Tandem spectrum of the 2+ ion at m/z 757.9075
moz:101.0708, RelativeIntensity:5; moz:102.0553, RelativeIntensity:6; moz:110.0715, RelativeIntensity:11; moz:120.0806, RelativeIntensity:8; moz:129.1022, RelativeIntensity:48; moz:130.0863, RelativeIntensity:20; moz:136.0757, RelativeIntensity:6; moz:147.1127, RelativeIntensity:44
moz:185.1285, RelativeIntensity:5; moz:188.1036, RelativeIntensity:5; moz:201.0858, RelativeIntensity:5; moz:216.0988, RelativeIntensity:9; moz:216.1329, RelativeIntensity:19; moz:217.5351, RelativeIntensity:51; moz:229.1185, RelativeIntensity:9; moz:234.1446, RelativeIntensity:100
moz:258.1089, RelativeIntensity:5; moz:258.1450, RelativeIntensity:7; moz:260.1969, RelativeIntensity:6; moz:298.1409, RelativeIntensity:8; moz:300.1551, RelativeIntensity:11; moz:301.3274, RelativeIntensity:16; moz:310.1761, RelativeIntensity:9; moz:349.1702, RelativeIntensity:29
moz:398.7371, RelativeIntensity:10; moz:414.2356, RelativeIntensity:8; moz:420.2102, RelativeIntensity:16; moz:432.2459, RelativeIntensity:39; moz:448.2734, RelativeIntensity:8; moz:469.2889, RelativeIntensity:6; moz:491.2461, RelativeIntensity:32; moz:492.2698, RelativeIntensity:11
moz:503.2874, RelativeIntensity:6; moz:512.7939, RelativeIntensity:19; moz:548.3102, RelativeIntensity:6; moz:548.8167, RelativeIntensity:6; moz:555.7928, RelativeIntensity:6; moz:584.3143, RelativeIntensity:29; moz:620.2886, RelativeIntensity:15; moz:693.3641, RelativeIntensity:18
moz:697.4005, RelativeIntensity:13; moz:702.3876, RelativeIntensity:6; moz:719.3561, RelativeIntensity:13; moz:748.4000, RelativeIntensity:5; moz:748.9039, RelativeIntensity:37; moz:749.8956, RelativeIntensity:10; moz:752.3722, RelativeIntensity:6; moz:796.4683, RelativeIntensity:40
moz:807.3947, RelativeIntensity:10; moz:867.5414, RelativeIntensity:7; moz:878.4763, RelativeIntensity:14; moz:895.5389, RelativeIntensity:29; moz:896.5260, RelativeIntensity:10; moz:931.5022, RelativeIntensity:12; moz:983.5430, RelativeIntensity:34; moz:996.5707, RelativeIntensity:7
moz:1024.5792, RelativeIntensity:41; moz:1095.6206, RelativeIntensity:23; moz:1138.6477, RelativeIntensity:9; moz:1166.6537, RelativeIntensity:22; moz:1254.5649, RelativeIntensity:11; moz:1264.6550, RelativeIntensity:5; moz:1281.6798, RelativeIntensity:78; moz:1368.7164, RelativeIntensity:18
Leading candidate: RLAQDLVVEAADSK, 0.90
Elemental formula: C64H111N19O23; Precursor error: -6.3 ppm; Backbone bonds with an ion: 10 of 13; Source protein: Dystonin (Dst, Q91ZU6); Protein's organism: Mus musculus; Residues the ladder does not order: R1-Q4
Annotation:
moz:101.0708, RelativeIntensity:5, ann:immonium Q; moz:102.0553, RelativeIntensity:6, ann:immonium E; moz:110.0715, RelativeIntensity:11, ann:?; moz:120.0806, RelativeIntensity:8, ann:?; moz:129.1022, RelativeIntensity:48, ann:y1-H2O+; moz:130.0863, RelativeIntensity:20, ann:y1-NH3+; moz:136.0757, RelativeIntensity:6, ann:?; moz:147.1127, RelativeIntensity:44, ann:y1+
moz:185.1285, RelativeIntensity:5, ann:internal LA; moz:188.1036, RelativeIntensity:5, ann:?; moz:201.0858, RelativeIntensity:5, ann:internal EA; moz:216.0988, RelativeIntensity:9, ann:?; moz:216.1329, RelativeIntensity:19, ann:y2-H2O+; moz:217.5351, RelativeIntensity:51, ann:?; moz:229.1185, RelativeIntensity:9, ann:internal DL; moz:234.1446, RelativeIntensity:100, ann:y2+
moz:258.1089, RelativeIntensity:5, ann:internal AAD; moz:258.1450, RelativeIntensity:7, ann:?; moz:260.1969, RelativeIntensity:6, ann:?; moz:298.1409, RelativeIntensity:8, ann:?; moz:300.1551, RelativeIntensity:11, ann:internal VEA; moz:301.3274, RelativeIntensity:16, ann:?; moz:310.1761, RelativeIntensity:9, ann:?; moz:349.1702, RelativeIntensity:29, ann:y3+
moz:398.7371, RelativeIntensity:10, ann:b7++; moz:414.2356, RelativeIntensity:8, ann:?; moz:420.2102, RelativeIntensity:16, ann:y4+; moz:432.2459, RelativeIntensity:39, ann:?; moz:448.2734, RelativeIntensity:8, ann:b8++; moz:469.2889, RelativeIntensity:6, ann:b4+; moz:491.2461, RelativeIntensity:32, ann:y5+; moz:492.2698, RelativeIntensity:11, ann:?
moz:503.2874, RelativeIntensity:6, ann:?; moz:512.7939, RelativeIntensity:19, ann:b9++; moz:548.3102, RelativeIntensity:6, ann:b10++; moz:548.8167, RelativeIntensity:6, ann:b10++ iso1; moz:555.7928, RelativeIntensity:6, ann:?; moz:584.3143, RelativeIntensity:29, ann:b5+; moz:620.2886, RelativeIntensity:15, ann:y6+; moz:693.3641, RelativeIntensity:18, ann:?
moz:697.4005, RelativeIntensity:13, ann:b6+; moz:702.3876, RelativeIntensity:6, ann:?; moz:719.3561, RelativeIntensity:13, ann:y7+; moz:748.4000, RelativeIntensity:5, ann:?; moz:748.9039, RelativeIntensity:37, ann:precursor-H2O++; moz:749.8956, RelativeIntensity:10, ann:?; moz:752.3722, RelativeIntensity:6, ann:?; moz:796.4683, RelativeIntensity:40, ann:b7+
moz:807.3947, RelativeIntensity:10, ann:?; moz:867.5414, RelativeIntensity:7, ann:a8+; moz:878.4763, RelativeIntensity:14, ann:?; moz:895.5389, RelativeIntensity:29, ann:b8+; moz:896.5260, RelativeIntensity:10, ann:?; moz:931.5022, RelativeIntensity:12, ann:y9+; moz:983.5430, RelativeIntensity:34, ann:?; moz:996.5707, RelativeIntensity:7, ann:?
moz:1024.5792, RelativeIntensity:41, ann:b9+; moz:1095.6206, RelativeIntensity:23, ann:b10+; moz:1138.6477, RelativeIntensity:9, ann:?; moz:1166.6537, RelativeIntensity:22, ann:b11+; moz:1254.5649, RelativeIntensity:11, ann:?; moz:1264.6550, RelativeIntensity:5, ann:b12-NH3+; moz:1281.6798, RelativeIntensity:78, ann:b12+; moz:1368.7164, RelativeIntensity:18, ann:b13+

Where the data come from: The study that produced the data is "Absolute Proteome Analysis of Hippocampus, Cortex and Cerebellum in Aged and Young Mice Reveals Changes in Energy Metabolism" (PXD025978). This sample is of Mus musculus origin. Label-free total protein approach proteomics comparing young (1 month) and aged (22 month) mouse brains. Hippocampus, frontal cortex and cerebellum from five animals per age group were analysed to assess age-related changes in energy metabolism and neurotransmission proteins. Conditions of this sample: strain: C57BL/10J; extract: SDS lysate, MED FASP LysC and trypsin digest. Protease for the digest: trypsin. Acquisition: HCD on Q Exactive HF.